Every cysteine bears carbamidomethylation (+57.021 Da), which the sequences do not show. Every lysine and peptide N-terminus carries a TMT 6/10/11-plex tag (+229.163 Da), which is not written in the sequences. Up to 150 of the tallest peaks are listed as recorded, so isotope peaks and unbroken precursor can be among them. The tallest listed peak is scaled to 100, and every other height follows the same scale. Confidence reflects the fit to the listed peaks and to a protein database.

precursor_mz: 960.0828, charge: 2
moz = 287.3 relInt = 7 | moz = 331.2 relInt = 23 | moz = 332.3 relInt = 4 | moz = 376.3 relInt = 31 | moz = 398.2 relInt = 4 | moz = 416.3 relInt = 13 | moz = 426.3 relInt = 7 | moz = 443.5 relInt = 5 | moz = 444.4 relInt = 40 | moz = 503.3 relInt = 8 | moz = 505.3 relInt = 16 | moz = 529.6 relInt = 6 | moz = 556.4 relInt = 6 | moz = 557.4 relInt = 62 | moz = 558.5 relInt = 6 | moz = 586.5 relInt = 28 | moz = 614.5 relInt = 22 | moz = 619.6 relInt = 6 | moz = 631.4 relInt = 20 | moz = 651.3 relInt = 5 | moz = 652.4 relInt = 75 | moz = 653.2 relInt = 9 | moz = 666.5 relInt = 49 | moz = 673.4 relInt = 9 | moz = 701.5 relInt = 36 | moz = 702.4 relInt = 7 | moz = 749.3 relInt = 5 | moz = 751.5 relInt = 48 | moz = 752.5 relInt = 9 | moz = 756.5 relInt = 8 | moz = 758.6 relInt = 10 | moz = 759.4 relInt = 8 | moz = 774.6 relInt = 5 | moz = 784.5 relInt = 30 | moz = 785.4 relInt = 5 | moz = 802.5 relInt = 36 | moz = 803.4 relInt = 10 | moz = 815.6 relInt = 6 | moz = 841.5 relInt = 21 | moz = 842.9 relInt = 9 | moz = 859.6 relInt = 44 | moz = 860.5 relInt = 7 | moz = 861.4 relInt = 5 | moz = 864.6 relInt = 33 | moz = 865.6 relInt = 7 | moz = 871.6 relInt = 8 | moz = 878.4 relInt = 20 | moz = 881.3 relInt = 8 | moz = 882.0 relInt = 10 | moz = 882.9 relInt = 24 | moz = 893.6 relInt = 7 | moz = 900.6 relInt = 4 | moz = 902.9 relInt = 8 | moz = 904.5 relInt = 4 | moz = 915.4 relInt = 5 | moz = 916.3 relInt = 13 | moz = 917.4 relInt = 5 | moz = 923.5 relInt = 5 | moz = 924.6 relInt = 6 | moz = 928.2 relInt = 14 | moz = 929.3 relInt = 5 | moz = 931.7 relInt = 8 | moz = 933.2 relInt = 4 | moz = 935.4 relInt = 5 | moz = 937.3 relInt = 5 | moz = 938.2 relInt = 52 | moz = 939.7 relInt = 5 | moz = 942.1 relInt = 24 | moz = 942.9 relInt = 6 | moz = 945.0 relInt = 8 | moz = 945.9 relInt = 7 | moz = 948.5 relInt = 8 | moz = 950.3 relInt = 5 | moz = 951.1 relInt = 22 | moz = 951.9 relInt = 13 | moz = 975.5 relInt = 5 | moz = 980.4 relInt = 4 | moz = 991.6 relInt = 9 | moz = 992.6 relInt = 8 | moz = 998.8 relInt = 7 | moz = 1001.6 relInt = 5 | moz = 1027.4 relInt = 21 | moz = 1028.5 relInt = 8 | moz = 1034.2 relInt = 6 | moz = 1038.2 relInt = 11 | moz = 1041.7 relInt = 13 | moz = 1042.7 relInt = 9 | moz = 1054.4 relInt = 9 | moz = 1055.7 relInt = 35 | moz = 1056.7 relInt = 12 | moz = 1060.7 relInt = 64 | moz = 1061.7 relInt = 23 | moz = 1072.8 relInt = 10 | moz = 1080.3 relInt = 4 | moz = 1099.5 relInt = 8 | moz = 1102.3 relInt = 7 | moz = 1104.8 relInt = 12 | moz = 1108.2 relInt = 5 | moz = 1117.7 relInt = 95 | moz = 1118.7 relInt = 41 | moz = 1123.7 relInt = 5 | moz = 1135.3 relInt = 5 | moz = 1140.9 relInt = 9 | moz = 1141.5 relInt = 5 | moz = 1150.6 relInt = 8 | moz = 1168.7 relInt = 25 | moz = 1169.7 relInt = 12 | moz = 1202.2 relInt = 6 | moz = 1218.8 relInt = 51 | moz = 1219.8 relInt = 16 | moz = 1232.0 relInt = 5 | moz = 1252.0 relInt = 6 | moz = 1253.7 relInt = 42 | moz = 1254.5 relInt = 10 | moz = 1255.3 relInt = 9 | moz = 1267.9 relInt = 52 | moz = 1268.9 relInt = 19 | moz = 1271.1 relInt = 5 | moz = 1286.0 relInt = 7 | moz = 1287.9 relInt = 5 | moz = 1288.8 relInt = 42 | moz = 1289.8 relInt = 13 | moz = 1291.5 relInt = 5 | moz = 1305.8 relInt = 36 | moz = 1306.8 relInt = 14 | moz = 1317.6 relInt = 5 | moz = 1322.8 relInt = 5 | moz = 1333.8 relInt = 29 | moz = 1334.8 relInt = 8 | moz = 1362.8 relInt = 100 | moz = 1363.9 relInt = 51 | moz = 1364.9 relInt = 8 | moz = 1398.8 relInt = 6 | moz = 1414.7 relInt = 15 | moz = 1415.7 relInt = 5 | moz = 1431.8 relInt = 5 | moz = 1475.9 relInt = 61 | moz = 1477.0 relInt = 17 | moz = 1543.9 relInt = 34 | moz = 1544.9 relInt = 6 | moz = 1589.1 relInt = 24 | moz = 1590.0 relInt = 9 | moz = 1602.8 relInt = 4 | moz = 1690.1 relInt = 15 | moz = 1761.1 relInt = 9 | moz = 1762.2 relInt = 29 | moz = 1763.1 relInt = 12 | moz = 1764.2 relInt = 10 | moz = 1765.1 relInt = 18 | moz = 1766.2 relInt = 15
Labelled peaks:
y1+ +K 376.3
y2+ +E 505.3
y3+ +F 652.4
y4+ +V 751.5
y5+ +L 864.6
y7+ +PV 1060.7
y8+ +G 1117.7
y9+ +T 1218.8
y10+ +S 1305.8
y11+ +G 1362.8
y12+ +L 1475.9
y13+ +I 1589.1
b1+ +T 331.2
b2+ +I 444.4
b3+ +L 557.4
b4+ +G 614.5
b5+ +S 701.5
b6+ +T 802.5
b7+ +G 859.6
b9+ +PV 1055.7
b10+ +L 1168.7
b11+ +V 1267.9
b13+ +FE 1543.9
y10-H2O+ 1287.9
b2-H2O+ 426.3
b6-H2O+ 784.5
b7-H2O+ 841.5
a2+ 416.3
a4+ 586.5
a6+ 774.6
prec-H2O++ 951.1
b3+ isotope 558.5
y3+ isotope 653.2
b5+ isotope 702.4
y4+ isotope 752.5
b6-H2O+ isotope 785.4
b6+ isotope 803.4
b7+ isotope 860.5
y5+ isotope 865.6
b9+ isotope 1056.7
y7+ isotope 1061.7
y8+ isotope 1118.7
b10+ isotope 1169.7
y9+ isotope 1219.8
b11+ isotope 1268.9
y10+ isotope 1306.8
y11+ isotope 1363.9
y12+ isotope 1477.0
b13+ isotope 1544.9
y13+ isotope 1590.0
Rank 1: TILGSTGPVLVFEK, 99%
Modified residues: only the fixed ones; Chemical formula: C84[13C]8H153N17[15N]2O24; Calculated mass: 1918.1545 Da; Precursor error: -1.8 ppm; Backbone bonds with an ion: 12 of 13; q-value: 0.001; Neutral mass: 1918.151 Da; Order taken from the database: P8-V9

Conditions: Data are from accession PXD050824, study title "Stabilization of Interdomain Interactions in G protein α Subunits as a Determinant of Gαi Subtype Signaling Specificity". The sample was taken from Homo sapiens. Digested with trypsin. Spectra were acquired by CID fragmentation; the instrument was Orbitrap Fusion. MS2 resolution: low (0.5 m/z tolerance).